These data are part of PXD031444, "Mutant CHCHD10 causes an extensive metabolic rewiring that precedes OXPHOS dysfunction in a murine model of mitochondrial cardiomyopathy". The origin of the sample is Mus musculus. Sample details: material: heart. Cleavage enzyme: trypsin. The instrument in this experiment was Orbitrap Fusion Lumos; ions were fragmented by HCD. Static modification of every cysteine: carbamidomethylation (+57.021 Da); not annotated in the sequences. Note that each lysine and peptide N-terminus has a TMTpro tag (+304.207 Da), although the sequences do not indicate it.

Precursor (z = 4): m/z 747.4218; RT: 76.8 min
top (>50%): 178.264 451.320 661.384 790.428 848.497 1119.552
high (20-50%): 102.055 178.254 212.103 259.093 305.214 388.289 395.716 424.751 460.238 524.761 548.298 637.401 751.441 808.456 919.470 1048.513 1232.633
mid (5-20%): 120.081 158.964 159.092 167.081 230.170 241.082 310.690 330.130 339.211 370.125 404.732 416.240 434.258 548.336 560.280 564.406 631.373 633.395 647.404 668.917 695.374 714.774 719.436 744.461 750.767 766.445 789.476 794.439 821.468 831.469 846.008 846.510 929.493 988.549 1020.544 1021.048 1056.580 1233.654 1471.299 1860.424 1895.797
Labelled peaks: 451.320 = y1 | 637.401 = y2 | 751.441 = y3 | 848.497 = y4 | 424.751 = y4++ | 821.468 = y8++ | 434.258 = b1 | 548.298 = b2 | 661.384 = b3 | 790.428 = b4 | 919.470 = b5 | 1048.513 = b6 | 1119.552 = b7 | 1232.633 = b8 | 1020.544 = b12++ | 310.690 = y2-NH3++ | 831.469 = y4-NH3 | 416.240 = y4-NH3++ | 633.395 = a3 | 212.103 = internal PN | 241.082 = internal EE-H2O | 259.093 = internal EE | 330.130 = internal EEA | 548.336 = internal KD | 647.404 = internal KDV | 695.374 = internal M[Oxidation]KD | 744.461 = internal KDVP | 794.439 = internal M[Oxidation]KDV | 808.456 = internal IM[Oxidation]KD | 102.055 = Imm-E | 159.092 = Imm-W | 305.214 = whole tag | 1021.048 = b12++ isotope
Peptide candidates:
  ENLEEEAIIM[Oxidation]KDVPNWK: 0.90
Modifications: oxidation on M10 | Formula: C115[13C]21H219N25[15N]6O40S | Cleavages seen: 14 of 16 | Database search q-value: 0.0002 | Protein match: NADH dehydrogenase [ubiquinone] 1 alpha subcomplex subunit 13 (Ndufa13, Q9ERS2) | Observed mass: 2985.658 Da